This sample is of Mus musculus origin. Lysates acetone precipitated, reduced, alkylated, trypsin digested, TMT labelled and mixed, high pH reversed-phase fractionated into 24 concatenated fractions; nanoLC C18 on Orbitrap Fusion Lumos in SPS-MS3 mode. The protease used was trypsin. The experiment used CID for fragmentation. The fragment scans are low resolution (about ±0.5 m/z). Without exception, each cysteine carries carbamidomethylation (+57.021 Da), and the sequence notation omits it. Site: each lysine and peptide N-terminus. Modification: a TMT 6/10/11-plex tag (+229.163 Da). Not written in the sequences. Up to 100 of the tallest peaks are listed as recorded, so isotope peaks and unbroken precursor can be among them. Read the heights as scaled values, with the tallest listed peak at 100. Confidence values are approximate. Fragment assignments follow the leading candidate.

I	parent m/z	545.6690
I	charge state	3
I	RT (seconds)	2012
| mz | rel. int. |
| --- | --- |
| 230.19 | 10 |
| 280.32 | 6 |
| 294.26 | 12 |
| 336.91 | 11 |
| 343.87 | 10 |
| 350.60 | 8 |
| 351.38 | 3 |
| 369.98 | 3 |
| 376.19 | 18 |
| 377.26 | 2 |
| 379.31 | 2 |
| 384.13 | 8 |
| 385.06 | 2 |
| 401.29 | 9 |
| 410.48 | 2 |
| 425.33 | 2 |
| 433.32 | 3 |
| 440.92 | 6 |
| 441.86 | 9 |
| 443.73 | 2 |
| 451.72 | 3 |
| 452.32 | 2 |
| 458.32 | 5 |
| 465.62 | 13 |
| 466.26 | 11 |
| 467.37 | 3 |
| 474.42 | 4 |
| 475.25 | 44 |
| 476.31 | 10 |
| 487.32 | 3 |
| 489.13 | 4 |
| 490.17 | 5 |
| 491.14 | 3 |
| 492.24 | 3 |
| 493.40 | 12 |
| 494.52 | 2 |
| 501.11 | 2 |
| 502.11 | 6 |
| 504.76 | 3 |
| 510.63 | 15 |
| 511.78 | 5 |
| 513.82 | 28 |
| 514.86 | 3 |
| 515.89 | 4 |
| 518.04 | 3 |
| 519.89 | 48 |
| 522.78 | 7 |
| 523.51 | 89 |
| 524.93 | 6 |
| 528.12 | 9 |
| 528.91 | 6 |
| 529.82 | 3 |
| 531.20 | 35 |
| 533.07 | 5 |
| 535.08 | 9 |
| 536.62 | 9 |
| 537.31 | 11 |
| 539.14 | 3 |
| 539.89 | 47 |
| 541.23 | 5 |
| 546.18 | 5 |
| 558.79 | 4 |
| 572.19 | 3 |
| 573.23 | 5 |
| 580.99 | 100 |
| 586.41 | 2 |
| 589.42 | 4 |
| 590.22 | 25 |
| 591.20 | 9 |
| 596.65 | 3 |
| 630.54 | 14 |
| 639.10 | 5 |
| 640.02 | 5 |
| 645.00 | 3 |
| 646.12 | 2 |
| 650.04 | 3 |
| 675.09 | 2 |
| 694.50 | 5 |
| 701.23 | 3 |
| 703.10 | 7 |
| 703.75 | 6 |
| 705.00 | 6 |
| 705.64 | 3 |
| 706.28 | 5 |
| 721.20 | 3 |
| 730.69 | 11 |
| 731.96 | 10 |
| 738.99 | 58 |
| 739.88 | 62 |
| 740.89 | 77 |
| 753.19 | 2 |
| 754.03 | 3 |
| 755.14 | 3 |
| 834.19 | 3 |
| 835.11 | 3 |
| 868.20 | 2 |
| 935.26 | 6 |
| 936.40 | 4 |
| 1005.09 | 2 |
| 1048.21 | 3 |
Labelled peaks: 580.99 is b(6)++, 523.51 is b(5)++, 539.89 is p-H2O+++, 475.25 is y(2), 590.22 is y(3), 376.19 is y(1), 630.54 is b(7)++, 465.62 is b(4)++, 294.26 is b(1)++, 476.31 is y(2) 13C, 591.20 is y(3) 13C, 401.29 is b(3)++, 350.60 is b(2)++, 377.26 is y(1) 13C
Sequence: KITEDDVK (99%)
PTMs: only the fixed ones
Monoisotopic mass: 1633.9859 Da
Error: -0.5 ppm
Explained intensity: 37%
Backbone bonds with an ion: 7 of 7
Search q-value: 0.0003
Organism: Mus musculus
Measured neutral mass: 1633.985 Da
Residues the ladder does not order: none